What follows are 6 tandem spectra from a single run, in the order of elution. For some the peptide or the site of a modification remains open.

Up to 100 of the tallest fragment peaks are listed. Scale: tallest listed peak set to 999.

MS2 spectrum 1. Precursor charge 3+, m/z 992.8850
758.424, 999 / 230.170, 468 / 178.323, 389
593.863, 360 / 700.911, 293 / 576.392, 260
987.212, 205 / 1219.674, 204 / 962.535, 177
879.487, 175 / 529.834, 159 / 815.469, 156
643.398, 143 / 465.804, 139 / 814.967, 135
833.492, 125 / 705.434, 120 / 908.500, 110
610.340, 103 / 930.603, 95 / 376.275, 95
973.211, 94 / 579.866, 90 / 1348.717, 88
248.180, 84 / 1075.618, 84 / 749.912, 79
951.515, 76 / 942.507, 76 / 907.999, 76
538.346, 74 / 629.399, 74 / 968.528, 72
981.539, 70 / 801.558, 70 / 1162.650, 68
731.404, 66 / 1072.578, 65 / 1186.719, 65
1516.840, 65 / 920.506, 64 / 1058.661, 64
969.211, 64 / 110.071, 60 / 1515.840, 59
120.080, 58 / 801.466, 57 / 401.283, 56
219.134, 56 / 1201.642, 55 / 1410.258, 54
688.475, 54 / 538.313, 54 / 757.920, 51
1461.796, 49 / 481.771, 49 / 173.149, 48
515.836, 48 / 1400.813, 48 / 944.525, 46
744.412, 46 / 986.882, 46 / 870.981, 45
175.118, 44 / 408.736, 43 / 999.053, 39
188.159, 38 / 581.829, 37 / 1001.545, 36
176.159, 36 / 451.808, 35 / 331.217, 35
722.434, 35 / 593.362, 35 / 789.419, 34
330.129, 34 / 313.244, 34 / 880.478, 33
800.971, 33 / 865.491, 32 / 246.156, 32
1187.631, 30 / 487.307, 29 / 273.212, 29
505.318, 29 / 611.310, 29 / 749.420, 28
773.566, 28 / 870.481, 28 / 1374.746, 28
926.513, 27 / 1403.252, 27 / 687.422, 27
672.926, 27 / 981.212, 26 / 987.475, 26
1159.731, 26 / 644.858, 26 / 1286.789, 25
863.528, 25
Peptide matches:
  (+229.16)-TK(+229.16)LEQQVDDLEGSLEQEK(+72.02)K(+229.16): favoured, 75%
Peak annotations: 758.42: b9^2 | 230.17: intact tag | 593.86: b6^2 | 700.91: b8^2 | 576.39: y2 | 987.21: parent-17^3 | 1219.67: y8 | 962.54: y5 | 879.49: b11^2 | 529.83: b5^2 | 815.47: b10^2 iso1 | 643.40: b7^2 | 465.80: b4^2 | 814.97: b10^2 | 833.49: y4 | 705.43: y3 | 908.50: b12^2 iso1 | 610.34: y8^2 | 930.60: b4 | 376.28: y1 | 1348.72: y9 | 1075.62: y6 | 749.91: b9-17^2 | 951.52: b13^2 | 942.51: b13-18^2 | 908.00: b12^2 | 801.56: b3 | 1162.65: y7 | 731.40: y10^2 | 1072.58: b15^2 | 1186.72: b6 | 1516.84: b9 iso1 | 1058.66: b5 | 1515.84: b9 | 401.28: b3^2 | 688.48: b2 | 538.31: y6^2 | 1461.80: y10 | 481.77: y5^2 | 1400.81: b8 | 944.53: y5-18 | 986.88: parent-18^3 | 870.98: b11-17^2 | 408.74: y4-17^2 | 999.05: b14-18^2 | 581.83: y7^2 | 331.22: b1 | 330.13: VDD internal | 749.42: b9-18^2 | 773.57: a3 | 870.48: b11-18^2 | 687.42: y3-18

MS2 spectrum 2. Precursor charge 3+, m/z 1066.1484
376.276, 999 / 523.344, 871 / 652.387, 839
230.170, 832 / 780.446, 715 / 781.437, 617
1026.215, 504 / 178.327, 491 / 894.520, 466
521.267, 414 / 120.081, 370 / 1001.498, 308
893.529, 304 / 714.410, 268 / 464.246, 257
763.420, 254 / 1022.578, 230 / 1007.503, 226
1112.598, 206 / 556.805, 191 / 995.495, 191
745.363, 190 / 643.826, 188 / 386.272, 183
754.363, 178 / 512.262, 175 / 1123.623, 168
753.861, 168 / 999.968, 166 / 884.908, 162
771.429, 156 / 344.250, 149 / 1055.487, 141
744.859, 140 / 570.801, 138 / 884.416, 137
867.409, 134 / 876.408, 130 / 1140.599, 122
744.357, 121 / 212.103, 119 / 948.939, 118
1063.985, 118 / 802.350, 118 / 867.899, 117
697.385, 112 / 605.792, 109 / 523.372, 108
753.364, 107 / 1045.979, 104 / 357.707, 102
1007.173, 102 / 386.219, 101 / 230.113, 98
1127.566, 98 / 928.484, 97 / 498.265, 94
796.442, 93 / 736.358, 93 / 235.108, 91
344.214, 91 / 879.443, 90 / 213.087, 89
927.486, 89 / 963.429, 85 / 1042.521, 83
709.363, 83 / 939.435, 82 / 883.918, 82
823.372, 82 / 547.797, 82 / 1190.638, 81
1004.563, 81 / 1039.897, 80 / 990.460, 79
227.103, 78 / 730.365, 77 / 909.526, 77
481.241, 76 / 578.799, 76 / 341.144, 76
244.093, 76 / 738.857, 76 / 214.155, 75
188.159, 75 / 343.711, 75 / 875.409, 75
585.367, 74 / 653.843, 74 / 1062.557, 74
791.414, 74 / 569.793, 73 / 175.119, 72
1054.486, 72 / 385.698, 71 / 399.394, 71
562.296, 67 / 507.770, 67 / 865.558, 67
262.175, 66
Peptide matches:
  (+229.16)-RAGAEGS(+79.97)SNVFSMFDQT(+79.97)Q(+0.98)IQEFK(+229.16): outside chance, 35%
  (+229.16)-RAGAEGSS(+79.97)NVFSMFDQT(+79.97)QIQEFK(+229.16) with an M+1 precursor: outside chance, 25%
  (+229.16)-RAGAEGS(+79.97)SNVFSMFDQ(+0.98)T(+79.97)QIQEFK(+229.16): outside chance, 15%
  (+229.16)-RAGAEGS(+79.97)SNVFSMFDQT(+79.97)QIQEFK(+229.16) with an M+1 precursor: outside chance, 5%
Peak annotations (top candidate): 376.28: y1 | 523.34: y2 | 652.39: y3 | 230.17: intact tag | 780.45: y4 | 521.27: b9-98^2 | 120.08: immonium F | 893.53: y5 | 714.41: b5 | 464.25: b8-98^2 | 763.42: y4-17 | 1022.58: y6 | 386.27: b1 | 771.43: b6 | 570.80: b10-98^2 | 884.42: b15-98^2 | 1140.60: b10-98 | 697.39: b5-17 | 357.71: b5^2 | 386.22: b6^2 | 928.48: b8-98 iso1 | 235.11: FS internal | 927.49: b8-98 | 1004.56: y6-18 | 244.09: DQ internal | 585.37: b4 | 262.18: y2^2

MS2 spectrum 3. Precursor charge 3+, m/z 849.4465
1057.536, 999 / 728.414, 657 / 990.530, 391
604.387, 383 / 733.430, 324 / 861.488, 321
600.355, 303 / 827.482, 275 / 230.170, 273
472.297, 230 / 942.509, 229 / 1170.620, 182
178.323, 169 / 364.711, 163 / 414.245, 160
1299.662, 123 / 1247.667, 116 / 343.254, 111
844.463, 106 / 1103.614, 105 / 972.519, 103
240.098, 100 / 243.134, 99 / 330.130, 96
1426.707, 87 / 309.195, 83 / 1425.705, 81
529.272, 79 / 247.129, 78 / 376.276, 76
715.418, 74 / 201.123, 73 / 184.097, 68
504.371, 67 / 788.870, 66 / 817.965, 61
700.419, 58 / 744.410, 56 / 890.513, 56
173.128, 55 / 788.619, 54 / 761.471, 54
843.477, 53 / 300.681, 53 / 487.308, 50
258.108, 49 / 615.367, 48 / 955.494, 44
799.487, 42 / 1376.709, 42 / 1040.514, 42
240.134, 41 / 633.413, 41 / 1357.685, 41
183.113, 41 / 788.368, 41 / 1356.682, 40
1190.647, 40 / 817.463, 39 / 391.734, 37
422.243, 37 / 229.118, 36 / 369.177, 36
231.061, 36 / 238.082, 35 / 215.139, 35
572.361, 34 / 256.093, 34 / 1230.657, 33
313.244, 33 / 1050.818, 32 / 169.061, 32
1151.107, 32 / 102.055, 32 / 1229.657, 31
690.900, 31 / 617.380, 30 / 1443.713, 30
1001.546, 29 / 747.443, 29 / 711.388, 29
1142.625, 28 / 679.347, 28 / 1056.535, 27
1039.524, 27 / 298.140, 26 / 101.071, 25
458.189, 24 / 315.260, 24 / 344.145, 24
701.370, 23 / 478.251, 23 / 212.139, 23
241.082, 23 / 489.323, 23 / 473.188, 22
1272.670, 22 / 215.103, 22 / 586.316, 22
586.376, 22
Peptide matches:
  (+229.16)-LEQQVDDLEGSLEQEK(+100.02)K(+229.16): probable, 90%
Chemical formula: C103[13C]8H182N24[15N]2O41
Calculated mass: 2545.3165 Da
Share of listed intensity explained: 76%
Bond coverage: 16 of 16
Residues the ladder does not order: none
Peak annotations: 1057.54: b7 | 728.41: b4 | 990.53: y5 | 604.39: y2 | 733.43: y3 | 861.49: y4 | 600.36: b3 | 827.48: b5 | 230.17: intact tag | 472.30: b2 | 942.51: b6 | 1170.62: b8 | 1299.66: b9 | 1247.67: y8 | 343.25: b1 | 844.46: y4-17 | 1103.61: y6 | 972.52: y5-18 | 240.10: EQ-18 internal | 243.13: LE internal | 330.13: VDD internal | 1426.71: b11-18 iso1 | 1425.71: b11-18 | 376.28: y1 | 715.42: y3-18 | 201.12: SL internal | 700.42: a4 | 173.13: SL-28 internal | 843.48: y4-18 | 258.11: EQ internal | 799.49: a5 | 1376.71: y9 | 1040.51: b7-17 | 1357.69: b10 iso1 | 183.11: SL-18 internal | 1356.68: b10 | 1190.65: y7 | 422.24: y4-18^2 | 229.12: DL internal | 231.06: DD internal | 215.14: LE-28 internal | 572.36: a3 | 1230.66: y8-18 iso1 | 102.06: immonium E | 1229.66: y8-18 | 1443.71: b11 | 711.39: b4-17 | 1142.63: a8 | 1039.52: b7-18 | 101.07: immonium Q | 458.19: QVDD internal | 315.26: a1 | 344.15: DDL internal | 473.19: DDLE internal | 215.10: VD internal | 586.38: y2-18

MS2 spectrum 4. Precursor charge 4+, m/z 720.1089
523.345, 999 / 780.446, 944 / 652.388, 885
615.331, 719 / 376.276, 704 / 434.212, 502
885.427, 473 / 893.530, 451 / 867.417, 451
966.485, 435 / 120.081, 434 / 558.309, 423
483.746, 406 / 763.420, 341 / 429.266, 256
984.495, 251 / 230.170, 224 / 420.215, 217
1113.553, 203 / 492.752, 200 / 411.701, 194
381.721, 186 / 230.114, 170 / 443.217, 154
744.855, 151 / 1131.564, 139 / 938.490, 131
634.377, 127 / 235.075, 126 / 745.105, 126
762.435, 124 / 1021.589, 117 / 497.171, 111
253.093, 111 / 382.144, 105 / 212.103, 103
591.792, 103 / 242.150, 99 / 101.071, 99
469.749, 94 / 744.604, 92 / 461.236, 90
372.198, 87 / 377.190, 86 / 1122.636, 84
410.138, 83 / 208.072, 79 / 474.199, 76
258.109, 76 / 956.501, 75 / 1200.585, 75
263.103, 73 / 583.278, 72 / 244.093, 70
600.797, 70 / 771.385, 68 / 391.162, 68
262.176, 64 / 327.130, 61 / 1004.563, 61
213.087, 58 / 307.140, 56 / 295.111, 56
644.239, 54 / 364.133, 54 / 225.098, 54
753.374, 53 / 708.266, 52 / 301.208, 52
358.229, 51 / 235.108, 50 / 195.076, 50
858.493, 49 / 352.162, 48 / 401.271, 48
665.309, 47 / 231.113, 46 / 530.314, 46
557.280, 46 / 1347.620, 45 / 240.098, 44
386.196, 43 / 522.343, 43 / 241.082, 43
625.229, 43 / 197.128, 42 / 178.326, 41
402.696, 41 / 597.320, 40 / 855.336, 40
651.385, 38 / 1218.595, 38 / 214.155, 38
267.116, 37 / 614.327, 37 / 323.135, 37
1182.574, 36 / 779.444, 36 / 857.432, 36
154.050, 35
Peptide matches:
  (+229.16)-AGAEGS(-18.01)SNVFSM(+15.99)FDQTQIQEFK(+229.16): uncertain, 45%
  (+229.16)-AGAEGSS(-18.01)NVFSM(+15.99)FDQTQIQEFK(+229.16): uncertain, 45%
The peaks do not settle the modification site.
Peak annotations (top candidate): 523.35: y2 | 780.45: y4 | 652.39: y3 | 615.33: b5 | 376.28: y1 | 885.43: b8 | 893.53: y5 | 867.42: b8-18 | 966.49: b9-18 | 120.08: immonium F | 558.31: b4 | 763.42: y4-17 | 429.27: b3 | 984.50: b9 | 230.17: intact tag | 1113.55: b10-18 | 381.72: y4-18^2 | 230.11: QT internal | 1131.56: b10 | 634.38: y3-18 | 235.08: SM(+15.99) internal | 762.44: y4-18 | 1021.59: y6 | 497.17: SM(+15.99)FD internal | 382.14: FSM(+15.99) internal | 212.10: QT-18 internal | 242.15: QI internal | 101.07: immonium Q | 1122.64: y7 | 410.14: M(+15.99)FD internal | 258.11: QE internal | 956.50: a9 | 1200.59: b11-18 | 263.10: FD internal | 244.09: DQ internal | 771.39: b7 | 391.16: FDQ internal | 262.18: y2^2 | 327.13: AEGS(-18.01) internal | 1004.56: y6-17 | 295.11: M(+15.99)F internal | 364.13: FSM(+15.99)-18 internal | 753.37: b7-18 | 301.21: b1 | 358.23: b2 | 235.11: FS internal | 401.27: a3 | 530.31: a4 | 1347.62: b12-18 | 240.10: QE-18 internal | 597.32: b5-18 | 1218.60: b11 | 214.16: QI-28 internal | 267.12: M(+15.99)F-28 internal | 857.43: a8

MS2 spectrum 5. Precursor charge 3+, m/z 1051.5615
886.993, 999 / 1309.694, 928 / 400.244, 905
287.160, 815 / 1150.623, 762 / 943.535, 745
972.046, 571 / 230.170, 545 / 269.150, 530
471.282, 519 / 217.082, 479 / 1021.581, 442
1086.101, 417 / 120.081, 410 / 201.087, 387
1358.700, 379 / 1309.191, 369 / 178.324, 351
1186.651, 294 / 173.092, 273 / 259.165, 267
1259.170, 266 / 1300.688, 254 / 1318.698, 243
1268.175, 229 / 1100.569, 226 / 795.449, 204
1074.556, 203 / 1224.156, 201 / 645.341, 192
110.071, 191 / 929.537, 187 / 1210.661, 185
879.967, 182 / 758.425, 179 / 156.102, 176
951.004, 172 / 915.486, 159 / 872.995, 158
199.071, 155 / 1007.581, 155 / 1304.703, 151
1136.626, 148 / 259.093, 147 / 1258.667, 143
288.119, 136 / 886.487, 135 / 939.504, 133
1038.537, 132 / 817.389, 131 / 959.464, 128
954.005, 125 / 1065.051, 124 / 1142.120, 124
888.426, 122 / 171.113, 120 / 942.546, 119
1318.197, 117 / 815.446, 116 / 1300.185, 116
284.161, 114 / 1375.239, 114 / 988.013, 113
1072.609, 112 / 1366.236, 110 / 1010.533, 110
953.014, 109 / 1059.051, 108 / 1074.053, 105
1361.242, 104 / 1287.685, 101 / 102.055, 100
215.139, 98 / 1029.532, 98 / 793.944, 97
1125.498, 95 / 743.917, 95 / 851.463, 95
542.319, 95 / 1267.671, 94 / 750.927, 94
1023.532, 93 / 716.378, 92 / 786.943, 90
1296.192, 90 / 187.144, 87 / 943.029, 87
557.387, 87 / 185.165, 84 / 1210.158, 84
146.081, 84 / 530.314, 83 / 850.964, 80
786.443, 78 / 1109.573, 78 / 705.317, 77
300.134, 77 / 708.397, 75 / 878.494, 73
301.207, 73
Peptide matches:
  (+229.16)-TLLAAGDK(+229.16)DGDGK(+72.02)IGVEEFSTLVAES: uncertain, 40%
Peak annotations: 886.99: b13^2 | 1309.69: b21-17^2 | 1150.62: b18^2 | 943.54: b14^2 | 972.05: b15^2 | 230.17: intact tag | 217.08: y2-18 | 1021.58: b16^2 | 1086.10: b17^2 | 120.08: immonium F | 1309.19: b21-18^2 | 1259.17: b20-17^2 | 1318.70: b21^2 iso1 | 1268.18: b20^2 iso1 | 1224.16: b19^2 | 645.34: GDK(+229.16)D internal | 758.43: b11^2 | 1258.67: b20-18^2 | 288.12: y3-18 | 1142.12: b18-17^2 | 1318.20: b21^2 | 1366.24: b22-17^2 | 102.06: immonium E | 1267.67: b20^2 | 786.94: b12^2 | 557.39: b3 | 530.31: GDK(+229.16) internal

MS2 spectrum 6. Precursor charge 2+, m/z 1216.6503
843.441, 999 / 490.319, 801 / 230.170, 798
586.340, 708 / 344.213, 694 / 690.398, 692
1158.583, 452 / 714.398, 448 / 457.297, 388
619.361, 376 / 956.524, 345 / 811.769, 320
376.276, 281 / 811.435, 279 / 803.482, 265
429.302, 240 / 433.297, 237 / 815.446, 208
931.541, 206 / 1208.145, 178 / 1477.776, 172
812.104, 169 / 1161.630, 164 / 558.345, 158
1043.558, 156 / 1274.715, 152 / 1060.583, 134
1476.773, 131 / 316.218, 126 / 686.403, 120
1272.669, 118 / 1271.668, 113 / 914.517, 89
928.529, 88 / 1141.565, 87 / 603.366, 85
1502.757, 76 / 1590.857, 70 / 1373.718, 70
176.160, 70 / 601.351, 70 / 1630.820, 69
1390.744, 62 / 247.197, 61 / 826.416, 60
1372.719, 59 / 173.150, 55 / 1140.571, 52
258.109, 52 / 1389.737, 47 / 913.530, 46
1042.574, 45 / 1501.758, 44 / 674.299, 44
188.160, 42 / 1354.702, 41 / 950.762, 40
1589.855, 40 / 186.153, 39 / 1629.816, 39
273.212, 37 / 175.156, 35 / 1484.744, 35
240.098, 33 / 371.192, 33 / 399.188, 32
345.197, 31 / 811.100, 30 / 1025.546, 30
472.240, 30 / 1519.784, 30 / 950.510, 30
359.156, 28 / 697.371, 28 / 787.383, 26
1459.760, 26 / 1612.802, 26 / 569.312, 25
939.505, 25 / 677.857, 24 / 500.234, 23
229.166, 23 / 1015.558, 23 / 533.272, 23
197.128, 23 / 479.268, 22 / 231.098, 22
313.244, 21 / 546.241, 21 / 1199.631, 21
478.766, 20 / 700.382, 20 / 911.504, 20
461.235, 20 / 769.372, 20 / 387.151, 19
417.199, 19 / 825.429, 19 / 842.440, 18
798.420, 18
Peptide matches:
  (+229.16)-NLQ(+0.98)QEISDLTEQIAEGGK(+229.16): secure, 99%
Chemical formula: C98[13C]8H176N24[15N]2O38
Calculated mass: 2431.2848 Da
Share of listed intensity explained: 86%
Bond coverage: 17 of 17
Residues the ladder does not order: none
Peak annotations: 843.44: b5 | 490.32: y3 | 230.17: intact tag | 586.34: b3 | 344.21: b1 | 690.40: y5 | 1158.58: b8 | 714.40: b4 | 457.30: b2 | 619.36: y4 | 956.52: b6 | 376.28: y1 | 803.48: y6 | 429.30: a2 | 433.30: y2 | 815.45: a5 | 931.54: y7 | 1208.15: parent-17^2 | 1477.78: y12 iso1 | 1161.63: y9 | 558.35: a3 | 1043.56: b7 | 1274.72: y10 | 1060.58: y8 | 1476.77: y12 | 316.22: a1 | 686.40: a4 | 1272.67: b9 iso1 | 1271.67: b9 | 914.52: y7-17 | 928.53: a6 | 1141.57: b8-17 | 1502.76: b11 iso1 | 1590.86: y13 iso1 | 1373.72: b10 iso1 | 601.35: y4-18 | 1630.82: b12 iso1 | 1390.74: y11 iso1 | 826.42: b5-17 | 1372.72: b10 | 1140.57: b8-18 | 258.11: Q(+0.98)Q internal | 1389.74: y11 | 913.53: y7-18 | 1042.57: y8-18 | 1501.76: b11 | 1354.70: b10-18 | 1589.86: y13 | 1629.82: b12 | 1484.74: b11-17 | 371.19: LQ(+0.98)Q internal | 1025.55: b7-18 | 472.24: LTEQ internal | 359.16: TEQ internal | 697.37: b4-17 | 1459.76: y12-17 | 1612.80: b12-17 | 569.31: b3-17 | 939.51: b6-17 | 500.23: LQ(+0.98)QE internal | 1015.56: a7 | 231.10: TE internal | 387.15: Q(+0.98)QE internal | 417.20: SDLT internal | 825.43: b5-18

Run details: The biological material was derived from Mus musculus. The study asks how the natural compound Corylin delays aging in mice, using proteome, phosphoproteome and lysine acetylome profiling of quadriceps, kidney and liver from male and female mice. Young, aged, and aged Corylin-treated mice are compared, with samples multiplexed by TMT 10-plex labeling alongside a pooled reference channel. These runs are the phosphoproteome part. Recorded for this sample: strain: C57BL/6J; material: quadriceps muscle; extract: TiO2 phosphopeptide enrichment (acetyl-lysine flow-through); sex: male; mixed groups: young, aged, aged + Corylin, pooled reference. Cleavage enzyme: trypsin. Spectra were acquired on Orbitrap Fusion Lumos.